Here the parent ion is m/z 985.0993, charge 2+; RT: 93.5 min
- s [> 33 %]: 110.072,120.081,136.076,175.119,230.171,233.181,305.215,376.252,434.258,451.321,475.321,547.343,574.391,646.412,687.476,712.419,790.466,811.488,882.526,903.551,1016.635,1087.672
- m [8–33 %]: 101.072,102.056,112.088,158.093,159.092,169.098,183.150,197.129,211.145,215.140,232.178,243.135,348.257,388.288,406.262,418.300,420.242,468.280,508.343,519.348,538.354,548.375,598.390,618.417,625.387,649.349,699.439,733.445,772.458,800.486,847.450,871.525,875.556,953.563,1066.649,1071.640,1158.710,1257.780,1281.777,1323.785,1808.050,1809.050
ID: [TMTpro]-EIVSGLLAAVSSSK[TMTpro] [0.99]
Mods: a TMTpro tag on the N-terminus and a TMTpro tag on K14
Chemical formula: C75[13C]14H155N17[15N]4O27
Calculated mass: 1968.1752 Da
Precursor error: +4.5 ppm
Bonds covered: 13 of 13
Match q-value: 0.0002
Protein match: Protein ITPRID2 (Itprid2, Q922B9)
Measured neutral mass: 1968.184 Da
Residues whose order the peaks leave open: none
Peaks accounted for: y1 (451.321) | y2 (538.354) | y3 (625.387) | y4 (712.419) | y5 (811.488) | y6 (882.526) | y7 (953.563) | y8 (1066.649) | y11 (1323.785) | b1 (434.258) | b2 (547.343) | b3 (646.412) | b4 (733.445) | b5 (790.466) | b6 (903.551) | b7 (1016.635) | b8 (1087.672) | b9 (1158.710) | b10 (1257.780) | y7-H2O^2+ (468.280) | b5-H2O (772.458) | a1 (406.262) | a2 (519.348) | a3 (618.417) | a6 (875.556) | immonium E (102.056) | whole tag (305.215)

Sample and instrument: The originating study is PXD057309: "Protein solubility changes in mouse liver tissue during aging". Sampled organism(s): Mus musculus. Experimental condition: run type: fraction series; material: liver; fraction: 40. Digest: trypsin. The measurements used Orbitrap Exploris 480 as the mass spectrometer and HCD for fragmentation.